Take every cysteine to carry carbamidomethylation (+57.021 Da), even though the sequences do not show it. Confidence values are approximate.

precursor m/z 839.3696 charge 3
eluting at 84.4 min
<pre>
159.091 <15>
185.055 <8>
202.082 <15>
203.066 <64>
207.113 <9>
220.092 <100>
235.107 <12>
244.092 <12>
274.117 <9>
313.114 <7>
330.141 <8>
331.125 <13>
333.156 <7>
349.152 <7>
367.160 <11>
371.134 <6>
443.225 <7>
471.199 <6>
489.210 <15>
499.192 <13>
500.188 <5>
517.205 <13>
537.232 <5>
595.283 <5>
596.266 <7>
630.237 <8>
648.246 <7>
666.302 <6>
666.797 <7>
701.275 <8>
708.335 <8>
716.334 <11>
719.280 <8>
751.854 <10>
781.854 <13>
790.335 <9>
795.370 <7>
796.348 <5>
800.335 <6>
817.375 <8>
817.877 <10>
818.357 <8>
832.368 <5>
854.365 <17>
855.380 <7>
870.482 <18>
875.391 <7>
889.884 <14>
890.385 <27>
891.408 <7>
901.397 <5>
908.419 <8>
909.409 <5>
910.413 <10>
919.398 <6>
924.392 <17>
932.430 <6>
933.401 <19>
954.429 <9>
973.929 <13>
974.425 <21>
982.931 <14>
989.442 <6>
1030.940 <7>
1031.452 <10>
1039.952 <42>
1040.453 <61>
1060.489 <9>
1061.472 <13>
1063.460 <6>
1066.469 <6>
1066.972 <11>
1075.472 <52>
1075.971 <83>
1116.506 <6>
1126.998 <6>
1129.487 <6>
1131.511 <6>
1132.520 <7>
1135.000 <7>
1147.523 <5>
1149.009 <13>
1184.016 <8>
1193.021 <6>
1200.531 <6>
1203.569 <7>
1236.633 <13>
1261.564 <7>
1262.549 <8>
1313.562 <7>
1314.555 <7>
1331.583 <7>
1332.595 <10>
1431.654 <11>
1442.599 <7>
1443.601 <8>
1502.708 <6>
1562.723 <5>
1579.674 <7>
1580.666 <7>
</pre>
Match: GADSWMAVESHAAEHQASVNAFSN
Reliability: very strong
Modifications: none | Formula: C106H154N32O38S | Calculated mass: 2515.0822 Da | Precursor mass error: +1.9 ppm | Share of listed intensity explained: 68% | Bond coverage: 16 of 23 | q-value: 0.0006 | Protein: (thale cress) hypothetical protein (AXX17_At5g56720, A0A178UDG0) | Termini: one end was not made by the enzyme | Residues the ladder does not order: G1-D3, E9-A13, S23-N24
Fragment assignments: 159.091 = Imm-W | 202.082 = y2-H2O | 203.066 = y2-NH3 | 207.113 = internal FS-CO | 220.092 = y2 | 235.107 = internal FS | 244.092 = b3 | 274.117 = internal SW | 313.114 = b4-H2O | 331.125 = b4 | 333.156 = internal NAF | 349.152 = y3-H2O | 367.160 = y3 | 489.210 = a5 | 499.192 = b5-H2O | 517.205 = b5 | 630.237 = b6-H2O | 648.246 = b6 | 701.275 = b7-H2O | 719.280 = b7 | 790.335 = b15++ | 800.335 = b8-H2O | 818.357 = b8 | 854.365 = b16++ | 889.884 = b17++ | 890.385 = b17++ iso1 | 924.392 = b18-H2O++ | 933.401 = b18++ | 973.929 = b19-H2O++ | 974.425 = b19-NH3++ | 982.931 = b19++ | 1030.940 = b20-H2O++ | 1031.452 = b20-NH3++ | 1039.952 = b20++ | 1040.453 = b20++ iso1 | 1066.469 = b21-H2O++ | 1066.972 = b21-NH3++ | 1075.472 = b21++ | 1075.971 = b21++ iso1 | 1149.009 = b22++ | 1184.016 = b23-NH3++ | 1313.562 = b13 | 1314.555 = b13 iso1 | 1442.599 = b14 | 1443.601 = b14 iso1 | 1579.674 = b15 | 1580.666 = b15 iso1

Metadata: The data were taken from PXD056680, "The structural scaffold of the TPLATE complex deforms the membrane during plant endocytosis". Sample: Arabidopsis thaliana. Peptides were generated by digestion with trypsin.